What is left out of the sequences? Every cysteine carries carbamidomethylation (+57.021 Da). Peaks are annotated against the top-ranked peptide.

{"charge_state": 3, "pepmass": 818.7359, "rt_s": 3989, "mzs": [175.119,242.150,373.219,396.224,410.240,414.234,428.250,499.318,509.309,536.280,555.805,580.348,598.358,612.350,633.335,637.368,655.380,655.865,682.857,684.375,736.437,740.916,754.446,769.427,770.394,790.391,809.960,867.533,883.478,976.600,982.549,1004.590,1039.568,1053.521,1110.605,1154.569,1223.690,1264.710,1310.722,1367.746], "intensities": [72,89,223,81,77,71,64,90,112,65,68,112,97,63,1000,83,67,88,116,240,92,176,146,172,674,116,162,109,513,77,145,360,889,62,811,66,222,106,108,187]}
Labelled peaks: b3 = 242.150, b6-H2O = 509.309, y7 = 790.391, b22^2 = 1154.569
Possible peptides:
1. GALALTFEHPTM(+15.99)PGPQPGGWM(+15.99)VK, low
Probably mixed in: VGLGSLAGVIHPYPTR/2 at m/z 818.96, with y1 = 175.119, y3 = 373.219, b5 = 414.234, y4 = 536.280, b7 = 598.358, y5 = 633.335, b8 = 655.380, b9 = 754.446, y6 = 770.394, b10 = 867.533, y7 = 883.478, y8 = 982.549, b11 = 1004.590, y9 = 1039.568, y10 = 1110.605, y11 = 1223.690, b13 = 1264.710, y12 = 1310.722, y13 = 1367.746

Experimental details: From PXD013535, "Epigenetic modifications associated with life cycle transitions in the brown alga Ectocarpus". The sample originates from Ectocarpus siliculosus. The sample: strain: Ec32; material: histones from isolated nuclei; extract: acid-extracted histones, SDS-PAGE gel band, protease digest. Proteolysis: trypsin. Tandem mass spectra were obtained on Q Exactive HF-X by means of HCD fragmentation.